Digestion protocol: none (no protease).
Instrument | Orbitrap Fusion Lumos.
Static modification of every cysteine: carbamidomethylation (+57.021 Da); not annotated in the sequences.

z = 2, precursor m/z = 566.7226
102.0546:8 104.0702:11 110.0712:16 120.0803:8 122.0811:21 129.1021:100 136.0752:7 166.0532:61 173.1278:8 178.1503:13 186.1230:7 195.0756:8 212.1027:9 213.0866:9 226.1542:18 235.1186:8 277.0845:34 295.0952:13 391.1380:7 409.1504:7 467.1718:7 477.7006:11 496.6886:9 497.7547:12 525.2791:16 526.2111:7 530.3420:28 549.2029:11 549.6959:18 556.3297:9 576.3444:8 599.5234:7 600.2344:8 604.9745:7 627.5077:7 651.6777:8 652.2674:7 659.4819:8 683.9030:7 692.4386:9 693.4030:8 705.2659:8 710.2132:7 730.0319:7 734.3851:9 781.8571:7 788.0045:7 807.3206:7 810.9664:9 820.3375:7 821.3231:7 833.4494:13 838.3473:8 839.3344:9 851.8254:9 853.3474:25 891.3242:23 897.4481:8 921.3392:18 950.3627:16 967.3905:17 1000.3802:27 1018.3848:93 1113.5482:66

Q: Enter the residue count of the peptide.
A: It has 9 residues.

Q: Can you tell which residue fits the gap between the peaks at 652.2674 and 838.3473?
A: Here the gap is 186.0799, a match for tryptophan (W) with its residue mass of 186.0793.

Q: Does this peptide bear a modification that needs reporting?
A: Yes. On the peptide: oxidation on M9.

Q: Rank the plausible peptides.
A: NPDTHSWEM[+15.9949] - 0.99

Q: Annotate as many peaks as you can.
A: {"E immonium": 102.0546, "H immonium": 110.0712, "y1": 166.0532, "b2-NH3": 195.0756, "b2": 212.1027, "y2-H2O": 277.0845, "y2": 295.0952, "b6": 652.2674, "y5": 705.2659, "b7-H2O": 820.3375, "b7-NH3": 821.3231, "b7": 838.3473, "y7": 921.3392, "b8-NH3": 950.3627, "b8": 967.3905, "y8-H2O": 1000.3802, "y8": 1018.3848}

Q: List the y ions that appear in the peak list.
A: y1, y2, y5, y7 and y8.

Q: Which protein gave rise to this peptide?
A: Ubiquitin-associated protein 2-like (UBAP2L, Q14157), residues 90 to 98.